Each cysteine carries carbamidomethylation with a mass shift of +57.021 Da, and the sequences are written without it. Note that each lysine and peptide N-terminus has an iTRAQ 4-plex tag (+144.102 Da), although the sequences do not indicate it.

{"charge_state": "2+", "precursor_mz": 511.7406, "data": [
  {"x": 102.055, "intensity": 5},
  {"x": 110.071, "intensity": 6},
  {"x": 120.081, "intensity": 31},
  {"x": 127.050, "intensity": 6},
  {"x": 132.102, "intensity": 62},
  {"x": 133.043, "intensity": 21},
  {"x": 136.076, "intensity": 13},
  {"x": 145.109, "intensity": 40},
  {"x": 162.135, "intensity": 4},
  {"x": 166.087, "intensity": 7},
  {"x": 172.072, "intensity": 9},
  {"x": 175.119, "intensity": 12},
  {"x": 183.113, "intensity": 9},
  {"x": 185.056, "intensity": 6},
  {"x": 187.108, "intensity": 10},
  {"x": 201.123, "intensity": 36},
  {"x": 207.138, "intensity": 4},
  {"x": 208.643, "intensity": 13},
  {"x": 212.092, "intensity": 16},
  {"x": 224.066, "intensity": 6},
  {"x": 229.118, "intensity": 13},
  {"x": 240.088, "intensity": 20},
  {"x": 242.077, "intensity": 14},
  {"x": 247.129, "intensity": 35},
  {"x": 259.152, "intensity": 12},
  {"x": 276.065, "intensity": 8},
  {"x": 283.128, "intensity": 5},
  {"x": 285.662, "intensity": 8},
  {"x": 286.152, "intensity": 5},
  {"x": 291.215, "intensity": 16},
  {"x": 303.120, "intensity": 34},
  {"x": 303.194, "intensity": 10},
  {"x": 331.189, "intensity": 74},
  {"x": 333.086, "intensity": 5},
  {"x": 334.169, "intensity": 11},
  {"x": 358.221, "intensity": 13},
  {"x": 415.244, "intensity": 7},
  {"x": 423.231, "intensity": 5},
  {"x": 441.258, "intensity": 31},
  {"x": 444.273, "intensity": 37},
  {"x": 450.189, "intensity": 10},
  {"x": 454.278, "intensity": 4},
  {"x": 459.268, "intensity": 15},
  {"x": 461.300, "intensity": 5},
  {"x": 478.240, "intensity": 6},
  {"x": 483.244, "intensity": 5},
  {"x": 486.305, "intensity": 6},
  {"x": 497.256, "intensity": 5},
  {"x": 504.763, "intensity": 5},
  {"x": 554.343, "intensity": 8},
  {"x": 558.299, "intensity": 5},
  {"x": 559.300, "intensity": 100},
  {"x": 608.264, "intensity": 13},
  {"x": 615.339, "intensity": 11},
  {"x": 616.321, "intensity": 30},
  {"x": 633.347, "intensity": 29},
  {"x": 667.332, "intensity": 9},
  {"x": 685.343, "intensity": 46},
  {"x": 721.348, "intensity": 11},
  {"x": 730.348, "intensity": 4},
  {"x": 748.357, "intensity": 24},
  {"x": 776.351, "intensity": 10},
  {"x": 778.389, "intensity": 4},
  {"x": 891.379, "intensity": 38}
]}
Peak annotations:
132.10: y1
133.04: Imm-C(cam)
145.11: cleaved tag
229.12: y2-H2O
247.13: y2
303.19: a1
331.19: b1
333.09: internal DGC
444.27: b2
559.30: b3
616.32: b4
748.36: a5
776.35: b5
891.38: b6
Interpretation: WLDGCDL
Estimated confidence: high
Mass error: +0.6 ppm; Bonds covered: 6 of 6; Protein match: Lysozyme-like protein 4 (Lyzl4, Q9D925); Residues: 139-145; Organism: Mus musculus; Measured neutral mass: 1021.467 Da

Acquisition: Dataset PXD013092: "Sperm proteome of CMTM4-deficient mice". The sample is from Mus musculus. The sample: material: sperm; itraq mix: Cmtm4 knockout and wild type. Digestion protease: trypsin. Acquisition was done on Q Exactive.